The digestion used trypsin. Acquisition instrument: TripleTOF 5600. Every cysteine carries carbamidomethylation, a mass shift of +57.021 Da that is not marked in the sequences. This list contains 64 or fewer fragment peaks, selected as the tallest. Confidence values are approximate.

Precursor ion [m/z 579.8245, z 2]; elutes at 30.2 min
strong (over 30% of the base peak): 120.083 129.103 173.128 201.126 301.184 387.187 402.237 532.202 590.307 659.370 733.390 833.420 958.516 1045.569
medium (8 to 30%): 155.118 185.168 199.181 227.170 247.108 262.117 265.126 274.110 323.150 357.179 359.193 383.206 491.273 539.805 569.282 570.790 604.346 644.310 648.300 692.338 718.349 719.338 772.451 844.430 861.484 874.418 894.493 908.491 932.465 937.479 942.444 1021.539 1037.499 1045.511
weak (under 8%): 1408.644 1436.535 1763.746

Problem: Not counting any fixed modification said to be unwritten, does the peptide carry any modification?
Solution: Negative.

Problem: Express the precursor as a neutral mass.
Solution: That works out to 1157.634 Da: (m/z − 1.00728) × 2.

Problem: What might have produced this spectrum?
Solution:
* LSGEISGLTPGK (99%)

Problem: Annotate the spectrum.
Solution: y3 301.184, y4 402.237, y7 659.370, y8 772.451, y10 958.516, y11 1045.569, b2 201.126, b4 387.187, y1-18 129.103, b6-18 569.282, a2 173.128, a4 359.193

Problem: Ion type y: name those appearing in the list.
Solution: y3, y4, y7, y8, y10 and y11.

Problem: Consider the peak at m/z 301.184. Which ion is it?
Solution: At m/z 301.184: y3, corresponding to the last 3 residues (PGK), charge 1+.

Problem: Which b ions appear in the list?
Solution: b2 and b4.